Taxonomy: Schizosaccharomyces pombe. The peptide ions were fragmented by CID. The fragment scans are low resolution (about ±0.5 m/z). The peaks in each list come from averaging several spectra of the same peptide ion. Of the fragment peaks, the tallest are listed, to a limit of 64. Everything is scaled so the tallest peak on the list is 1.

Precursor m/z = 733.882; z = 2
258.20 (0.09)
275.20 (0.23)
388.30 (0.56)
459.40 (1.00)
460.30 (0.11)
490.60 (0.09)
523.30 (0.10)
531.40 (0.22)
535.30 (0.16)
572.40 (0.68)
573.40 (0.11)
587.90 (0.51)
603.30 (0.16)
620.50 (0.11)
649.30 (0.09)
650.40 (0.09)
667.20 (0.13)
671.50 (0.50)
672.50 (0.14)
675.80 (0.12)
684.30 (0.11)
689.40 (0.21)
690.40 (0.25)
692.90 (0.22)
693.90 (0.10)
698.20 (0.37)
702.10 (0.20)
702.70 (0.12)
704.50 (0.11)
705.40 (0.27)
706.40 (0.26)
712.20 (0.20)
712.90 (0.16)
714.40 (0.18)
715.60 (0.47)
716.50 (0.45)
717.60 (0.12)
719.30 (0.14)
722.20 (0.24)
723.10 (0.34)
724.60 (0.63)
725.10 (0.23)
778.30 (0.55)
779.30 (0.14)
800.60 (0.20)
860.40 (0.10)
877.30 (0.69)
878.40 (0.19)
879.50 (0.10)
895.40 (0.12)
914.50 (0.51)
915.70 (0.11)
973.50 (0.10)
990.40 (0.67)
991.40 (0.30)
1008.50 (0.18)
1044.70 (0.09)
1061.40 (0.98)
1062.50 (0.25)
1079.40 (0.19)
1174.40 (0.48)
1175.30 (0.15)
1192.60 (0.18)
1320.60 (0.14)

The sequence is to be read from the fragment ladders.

Precursor m/z = 733.882, charge = 2+, neutral mass = 1465.749 Da.

y fragments, read from the C-terminus, starting with one water and one proton (19.018):
y2 275.20: +256.18 = perhaps K/Q + K/Q
y3 388.30: +113.10 = L/I
y4 459.40: +71.10 = A
y5 572.40: +113.00 = L/I
y6 671.50: +99.10 = V
y7 800.60: +129.10 = E
y8 914.50: +113.90 = N
y9 1061.40: +146.90 = perhaps F, or M(+15.99)
Spacing between the final y ion and MH+: 405.36 = an unassigned stretch

b fragments, read from the N-terminus, starting with one proton (1.007):
b 667.20: +666.19 = an unassigned stretch
b 895.40: +228.20 = maybe D + L/I, or E + V, or M + P, or N + N; order not shown
b 1008.50: +113.10 = L/I
b 1079.40: +70.90 = A
b 1192.60: +113.20 = L/I
b 1320.60: +128.00 = K/Q
What remains between the final b ion and the whole peptide (MH+, less water)? 128.15 = K/Q

Sequence with mass gaps: <gap 405.36><gap 146.90>NEVLAL(K/Q)(K/Q). Mass does not tell L from I, so L stands for either.

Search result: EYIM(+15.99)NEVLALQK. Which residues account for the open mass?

EYI accounts for the 405.36 gap (calc. 405.190).
M(+15.99) accounts for the 146.90 gap (calc. 147.035).
Its calculated mass is 1465.749 Da, and the precursor gives 1465.749.

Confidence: 99%
Fragment ions: y2 (275.20) | y3 (388.30) | y4 (459.40) | y5 (572.40) | y6 (671.50) | y7 (800.60) | y8 (914.50) | y9 (1061.40) | y9++ (531.40) | y10++ (587.90) | b5 (667.20) | b7 (895.40) | b8 (1008.50) | b9 (1079.40) | b10 (1192.60) | b11 (1320.60) | y2-NH3 (258.20) | b4-H2O (535.30) | b5-H2O (649.30) | b6-H2O (778.30) | b7-H2O (877.30) | b8-H2O (990.40) | precursor-H2O++ (724.60) | y4 M+1 (460.30) | y5 M+1 (573.40) | y6 M+1 (672.50) | b8-H2O M+1 (991.40)